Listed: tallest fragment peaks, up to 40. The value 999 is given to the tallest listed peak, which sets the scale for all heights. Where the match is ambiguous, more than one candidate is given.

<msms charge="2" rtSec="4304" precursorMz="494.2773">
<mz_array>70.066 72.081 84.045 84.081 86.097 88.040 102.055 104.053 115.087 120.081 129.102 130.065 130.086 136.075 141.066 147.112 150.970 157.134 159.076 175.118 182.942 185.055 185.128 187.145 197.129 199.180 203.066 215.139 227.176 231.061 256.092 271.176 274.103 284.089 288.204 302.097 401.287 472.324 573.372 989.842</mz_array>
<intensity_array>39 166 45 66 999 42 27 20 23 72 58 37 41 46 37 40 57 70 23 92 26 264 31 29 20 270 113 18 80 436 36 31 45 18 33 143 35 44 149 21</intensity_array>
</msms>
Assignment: DDALTAIIR, 99%
Elemental formula: C42H74N12O15; Mass error: +0.4 ppm; Matched intensity: 70%; Bonds covered: 7 of 8; Taxon: Priestia megaterium; Measured neutral mass: 986.540 Da; Residues the ladder does not order: none
Fragment assignments: 175.118 -> y1 | 288.204 -> y2 | 401.287 -> y3 | 472.324 -> y4 | 573.372 -> y5 | 231.061 -> b2 | 302.097 -> b3 | 271.176 -> y2-NH3 | 284.089 -> b3-H2O | 88.040 -> a1 | 203.066 -> a2 | 274.103 -> a3 | 157.134 -> internal-AL-CO | 185.128 -> internal-AL | 187.145 -> internal-LT-CO | 197.129 -> internal-LT-H2O | 199.180 -> internal-II-CO | 215.139 -> internal-LT | 227.176 -> internal-II | 86.097 -> imm(L/I)

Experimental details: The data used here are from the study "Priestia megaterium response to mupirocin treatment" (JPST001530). Organism of origin: Priestia megaterium NBRC 15308 = ATCC 14581. Proteomic analysis of Priestia megaterium cells on a Q Exactive mass spectrometer. The sample: strain: NBRC 15308 (ATCC 14581). Protease for the digest: trypsin. Data were collected on Q Exactive.